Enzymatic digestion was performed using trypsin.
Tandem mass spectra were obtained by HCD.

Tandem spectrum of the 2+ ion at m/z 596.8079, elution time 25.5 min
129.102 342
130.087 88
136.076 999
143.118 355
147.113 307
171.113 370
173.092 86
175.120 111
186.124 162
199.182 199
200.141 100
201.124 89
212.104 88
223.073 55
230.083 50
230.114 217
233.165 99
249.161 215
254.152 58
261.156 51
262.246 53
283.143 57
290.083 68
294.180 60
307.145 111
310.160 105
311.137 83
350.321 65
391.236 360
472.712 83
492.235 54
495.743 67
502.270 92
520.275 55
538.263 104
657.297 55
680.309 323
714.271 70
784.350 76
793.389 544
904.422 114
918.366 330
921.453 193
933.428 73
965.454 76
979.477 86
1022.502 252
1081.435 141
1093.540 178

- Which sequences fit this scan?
  VATQLC(cam)EPFK
Match confidence: 99%
Alternatives: none

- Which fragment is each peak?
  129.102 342 y1-H2O
130.087 88 y1-NH3
136.076 999 ?
143.118 355 a2
147.113 307 y1
171.113 370 b2
173.092 86 internal-AT
175.120 111 ?
186.124 162 ?
199.182 199 ?
200.141 100 ?
201.124 89 ?
212.104 88 internal-TQ-H2O
223.073 55 ?
230.083 50 ?
230.114 217 internal-TQ
233.165 99 ?
249.161 215 ?
254.152 58 b3-H2O
261.156 51 ?
262.246 53 ?
283.143 57 ?
290.083 68 internal-C(cam)E
294.180 60 y2
307.145 111 ?
310.160 105 ?
311.137 83 ?
350.321 65 ?
391.236 360 y3
472.712 83 ?
492.235 54 ?
495.743 67 ?
502.270 92 y4-H2O
520.275 55 y4
538.263 104 y9-H2O++
657.297 55 ?
680.309 323 y5
714.271 70 ?
784.350 76 ?
793.389 544 y6
904.422 114 y7-NH3
918.366 330 ?
921.453 193 y7
933.428 73 ?
965.454 76 ?
979.477 86 ?
1022.502 252 y8
1081.435 141 ?
1093.540 178 y9

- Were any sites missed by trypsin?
  No site was missed.